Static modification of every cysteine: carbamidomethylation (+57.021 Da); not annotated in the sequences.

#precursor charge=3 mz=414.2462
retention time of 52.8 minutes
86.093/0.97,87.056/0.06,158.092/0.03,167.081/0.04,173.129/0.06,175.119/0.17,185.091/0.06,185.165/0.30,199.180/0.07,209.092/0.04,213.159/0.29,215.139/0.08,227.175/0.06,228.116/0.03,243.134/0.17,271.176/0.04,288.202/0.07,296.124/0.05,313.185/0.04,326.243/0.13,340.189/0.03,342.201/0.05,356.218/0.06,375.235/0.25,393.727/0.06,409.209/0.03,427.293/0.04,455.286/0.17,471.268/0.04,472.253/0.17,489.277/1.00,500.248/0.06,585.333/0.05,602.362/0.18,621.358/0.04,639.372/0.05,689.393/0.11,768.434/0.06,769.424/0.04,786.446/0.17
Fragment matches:
| m/z | ion |
|---|---|
| 175.12 | y1 |
| 288.20 | y2 |
| 375.24 | y3 |
| 489.28 | y4 |
| 602.36 | y5 |
| 689.39 | y6 |
| 786.45 | y7 |
| 393.73 | y7 2+ |
| 213.16 | b2 |
| 326.24 | b3 |
| 455.29 | b4 |
| 639.37 | b6 |
| 158.09 | y1-NH3 |
| 271.18 | y2-NH3 |
| 471.27 | y4-H2O |
| 472.25 | y4-NH3 |
| 585.33 | y5-NH3 |
| 768.43 | y7-H2O |
| 769.42 | y7-NH3 |
| 621.36 | b6-H2O |
| 185.17 | a2 |
| 427.29 | a4 |
| 167.08 | internal PS-H2O |
| 185.09 | internal PS |
| 199.18 | internal LI-CO |
| 215.14 | internal IE-CO |
| 227.18 | internal LI |
| 243.13 | internal IE |
| 356.22 | internal LIE |
| 87.06 | N immonium |
Leading candidate: VLIEPSINSIR
Reliability: very high
Next best: none close
Modifications: none
Theoretical neutral mass: 1239.7187 Da
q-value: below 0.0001
Species: Sordaria macrospora
Neutral mass: 1239.717 Da
Residues the ladder does not order: V1-L2

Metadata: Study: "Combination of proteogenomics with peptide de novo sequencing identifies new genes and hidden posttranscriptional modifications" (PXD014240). The specimen is from Sordaria macrospora. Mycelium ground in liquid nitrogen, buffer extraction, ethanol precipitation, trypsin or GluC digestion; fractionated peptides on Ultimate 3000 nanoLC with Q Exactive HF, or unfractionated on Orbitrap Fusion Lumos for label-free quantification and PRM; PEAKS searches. The sample: strain: R19027 (wild type); genotype: wild type; genome: PRJNA391581; material: mycelium; time: 7 days; medium: BMM liquid medium; method: trypsin digestion, pH 8. The peptides result from digestion with trypsin.